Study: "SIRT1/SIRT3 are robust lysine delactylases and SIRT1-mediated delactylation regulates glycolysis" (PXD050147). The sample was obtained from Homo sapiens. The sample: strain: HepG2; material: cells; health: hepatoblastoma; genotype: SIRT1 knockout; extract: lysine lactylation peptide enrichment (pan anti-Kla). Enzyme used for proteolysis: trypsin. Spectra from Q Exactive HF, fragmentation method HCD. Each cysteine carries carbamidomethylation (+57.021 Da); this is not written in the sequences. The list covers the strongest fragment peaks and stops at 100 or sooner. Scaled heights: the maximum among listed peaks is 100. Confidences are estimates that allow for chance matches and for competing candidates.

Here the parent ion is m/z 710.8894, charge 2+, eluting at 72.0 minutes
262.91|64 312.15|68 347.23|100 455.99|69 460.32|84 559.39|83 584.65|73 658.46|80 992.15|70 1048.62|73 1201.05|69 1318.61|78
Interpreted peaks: y2 at 347.23, y3 at 460.32, y4 at 559.39, y5 at 658.46, y8 at 1048.62
Putative peptide: ATAENEFVVLK(lac)K
Est. probability: 30%
Next best: ATAENEFVVLKK(lac), 10%
The doubt is over which residue is modified.